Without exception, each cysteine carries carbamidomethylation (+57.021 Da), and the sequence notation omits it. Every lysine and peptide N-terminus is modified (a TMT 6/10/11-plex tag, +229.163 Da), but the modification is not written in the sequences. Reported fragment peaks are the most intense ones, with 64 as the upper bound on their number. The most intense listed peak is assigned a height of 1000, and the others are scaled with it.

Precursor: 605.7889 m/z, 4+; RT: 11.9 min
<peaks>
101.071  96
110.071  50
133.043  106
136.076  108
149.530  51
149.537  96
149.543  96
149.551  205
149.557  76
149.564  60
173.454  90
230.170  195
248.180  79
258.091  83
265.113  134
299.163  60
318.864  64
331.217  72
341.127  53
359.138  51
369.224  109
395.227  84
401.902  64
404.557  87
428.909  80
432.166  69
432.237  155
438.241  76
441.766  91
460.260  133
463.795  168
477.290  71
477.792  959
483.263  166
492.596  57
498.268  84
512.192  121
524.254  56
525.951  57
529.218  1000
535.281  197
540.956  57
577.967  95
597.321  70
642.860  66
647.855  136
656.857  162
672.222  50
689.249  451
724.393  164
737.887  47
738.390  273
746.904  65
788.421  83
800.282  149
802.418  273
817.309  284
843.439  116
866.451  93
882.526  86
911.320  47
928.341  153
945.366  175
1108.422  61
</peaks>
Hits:
- TEHKPCTYQQCPCN[-17.0265]R [75%]
Peak labels:
<peaks>
101.071  96 = imm. Q
110.071  50 = imm. H
133.043  106 = imm. C(cam)
136.076  108 = imm. Y
149.530  51 = ?
149.537  96 = ?
149.543  96 = ?
149.551  205 = ?
149.557  76 = ?
149.564  60 = ?
173.454  90 = ?
230.170  195 = whole tag
248.180  79 = ?
258.091  83 = PC internal
265.113  134 = y(4) 2+
299.163  60 = b(3) 2+
318.864  64 = b(4) 3+
331.217  72 = b(1)
341.127  53 = PCT-H2O internal
359.138  51 = PCT internal
369.224  109 = ?
395.227  84 = ?
401.902  64 = ?
404.557  87 = b(6) 3+
428.909  80 = ?
432.166  69 = y(3)
432.237  155 = ?
438.241  76 = b(7) 3+
441.766  91 = ?
460.260  133 = b(2)
463.795  168 = ?
477.290  71 = ?
477.792  959 = b(4) 2+
483.263  166 = ?
492.596  57 = b(8) 3+
498.268  84 = ?
512.192  121 = y(4)-NH3
524.254  56 = ?
525.951  57 = ?
529.218  1000 = y(4)
535.281  197 = b(9) 3+
540.956  57 = ?
577.967  95 = b(10) 3+
597.321  70 = b(3)
642.860  66 = ?
647.855  136 = b(7)-H2O 2+
656.857  162 = b(7) 2+
672.222  50 = y(5)-NH3
689.249  451 = y(5)
724.393  164 = ?
737.887  47 = ?
738.390  273 = b(8) 2+
746.904  65 = ?
788.421  83 = ?
800.282  149 = y(6)-NH3
802.418  273 = b(9) 2+
817.309  284 = y(6)
843.439  116 = ?
866.451  93 = b(10) 2+
882.526  86 = ?
911.320  47 = ?
928.341  153 = y(7)-NH3
945.366  175 = y(7)
1108.422  61 = y(8)
</peaks>

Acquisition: Origin (species): Homo sapiens. The peptides come from proteins digested with trypsin. Note that the data were acquired on Orbitrap Fusion with HCD fragmentation.